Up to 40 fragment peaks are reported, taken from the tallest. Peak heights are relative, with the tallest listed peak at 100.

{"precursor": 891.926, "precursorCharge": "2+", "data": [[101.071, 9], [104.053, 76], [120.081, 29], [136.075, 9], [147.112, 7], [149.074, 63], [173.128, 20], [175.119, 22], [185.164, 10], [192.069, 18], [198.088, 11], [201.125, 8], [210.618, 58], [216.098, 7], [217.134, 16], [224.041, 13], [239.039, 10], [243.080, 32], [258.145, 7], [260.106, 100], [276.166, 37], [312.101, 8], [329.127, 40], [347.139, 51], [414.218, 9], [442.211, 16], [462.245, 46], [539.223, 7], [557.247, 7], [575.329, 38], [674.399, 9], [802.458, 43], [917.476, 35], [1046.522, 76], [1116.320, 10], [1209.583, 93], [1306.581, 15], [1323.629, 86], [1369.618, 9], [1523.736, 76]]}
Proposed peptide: MQSLNYEDQVLWTR, probability 99%
Molecular formula: C78H119N21O25S
Theoretical neutral mass: 1781.8407 Da
Explained intensity: 74%
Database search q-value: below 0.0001
Organism: Bacillus subtilis
Observed mass: 1781.837 Da
Stretches of unproven order: M1-Q2
Annotated peaks:
101.071 → immonium Q
104.053 → immonium M
136.075 → immonium Y
175.119 → y_1
198.088 → internal QS-H2O
216.098 → internal QS
243.080 → b_2-NH3
260.106 → b_2
276.166 → y_2
329.127 → b_3-H2O
347.139 → b_3
442.211 → b_4-H2O
462.245 → y_3
557.247 → b_5-NH3
575.329 → y_4
674.399 → y_5
802.458 → y_6
917.476 → y_7
1046.522 → y_8
1209.583 → y_9
1323.629 → y_10
1523.736 → y_12

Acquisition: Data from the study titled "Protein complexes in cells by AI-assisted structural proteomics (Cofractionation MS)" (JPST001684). Origin (species): Bacillus subtilis subsp. subtilis str. 168. Conditions of this sample: strain: 168. Cleaved with trypsin. The experiment used Q Exactive as its mass spectrometer.